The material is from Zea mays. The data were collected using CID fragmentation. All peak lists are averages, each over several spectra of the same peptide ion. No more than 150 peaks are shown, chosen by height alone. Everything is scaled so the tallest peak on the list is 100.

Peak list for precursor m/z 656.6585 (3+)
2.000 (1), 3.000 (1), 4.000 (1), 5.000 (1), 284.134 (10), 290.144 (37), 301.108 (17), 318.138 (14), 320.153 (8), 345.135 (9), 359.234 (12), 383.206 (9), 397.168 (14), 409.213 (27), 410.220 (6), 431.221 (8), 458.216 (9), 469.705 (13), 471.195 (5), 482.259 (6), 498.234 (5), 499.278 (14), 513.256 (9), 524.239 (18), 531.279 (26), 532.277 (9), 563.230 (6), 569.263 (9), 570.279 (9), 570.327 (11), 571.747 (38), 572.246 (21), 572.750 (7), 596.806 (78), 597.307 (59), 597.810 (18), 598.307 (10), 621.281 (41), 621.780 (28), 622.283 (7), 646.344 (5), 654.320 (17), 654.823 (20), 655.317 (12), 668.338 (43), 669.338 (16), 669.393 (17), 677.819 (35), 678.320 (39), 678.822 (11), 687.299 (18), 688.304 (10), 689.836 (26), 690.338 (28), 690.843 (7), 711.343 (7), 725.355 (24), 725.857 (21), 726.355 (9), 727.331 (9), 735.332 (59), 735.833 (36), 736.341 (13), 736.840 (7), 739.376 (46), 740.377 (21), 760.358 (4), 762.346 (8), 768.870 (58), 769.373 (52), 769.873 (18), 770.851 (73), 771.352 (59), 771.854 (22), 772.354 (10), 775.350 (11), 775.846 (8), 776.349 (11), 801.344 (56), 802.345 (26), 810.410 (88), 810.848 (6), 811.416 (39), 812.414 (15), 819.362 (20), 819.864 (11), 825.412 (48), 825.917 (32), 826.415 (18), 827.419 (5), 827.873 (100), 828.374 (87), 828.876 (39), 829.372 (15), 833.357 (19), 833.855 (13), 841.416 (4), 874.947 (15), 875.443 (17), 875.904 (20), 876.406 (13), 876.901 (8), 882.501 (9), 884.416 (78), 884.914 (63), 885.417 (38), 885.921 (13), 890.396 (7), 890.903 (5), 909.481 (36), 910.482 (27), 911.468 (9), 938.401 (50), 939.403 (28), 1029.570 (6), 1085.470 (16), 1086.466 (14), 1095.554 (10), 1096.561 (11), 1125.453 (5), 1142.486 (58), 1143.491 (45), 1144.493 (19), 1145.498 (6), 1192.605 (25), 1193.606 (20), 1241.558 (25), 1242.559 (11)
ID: SLLNADLVGFHNYDYAR, 99%
Mods: none
Theoretical neutral mass: 1966.9537 Da
Intensity explained: 53%
Cleavages seen: 13 of 16
Fragment matches:
- 301.11: internal-NAD
- 409.21: y_3
- 410.22: y_3 isotope
- 469.71: y_7++
- 482.26: b_5-NH3
- 499.28: b_5
- 524.24: y_4
- 563.23: y_9-NH3++
- 571.75: y_9++
- 572.25: y_9++ isotope
- 572.75: y_9++ 2nd isotope
- 621.28: y_10++
- 621.78: y_10++ isotope
- 622.28: y_10++ 2nd isotope
- 677.82: y_11++
- 678.32: y_11++ isotope
- 678.82: y_11++ 2nd isotope
- 687.30: y_5
- 688.30: y_5 isotope
- 735.33: y_12++
- 735.83: y_12++ isotope
- 736.34: y_12++ 2nd isotope
- 736.84: y_12++ 3rd isotope
- 762.35: y_13-NH3++
- 770.85: y_13++
- 771.35: y_13++ isotope
- 771.85: y_13++ 2nd isotope
- 772.35: y_13++ 3rd isotope
- 801.34: y_6
- 802.35: y_6 isotope
- 819.36: y_14-NH3++
- 819.86: y_14-NH3++ isotope
- 827.87: y_14++
- 828.37: y_14++ isotope
- 828.88: y_14++ 2nd isotope
- 829.37: y_14++ 3rd isotope
- 875.90: y_15-NH3++
- 876.41: y_15-NH3++ isotope
- 876.90: y_15-NH3++ 2nd isotope
- 884.42: y_15++
- 884.91: y_15++ isotope
- 885.42: y_15++ 2nd isotope
- 885.92: y_15++ 3rd isotope
- 938.40: y_7
- 939.40: y_7 isotope
- 1085.47: y_8
- 1086.47: y_8 isotope
- 1125.45: y_9-NH3
- 1142.49: y_9
- 1143.49: y_9 isotope
- 1144.49: y_9 2nd isotope
- 1145.50: y_9 3rd isotope
- 1241.56: y_10
- 1242.56: y_10 isotope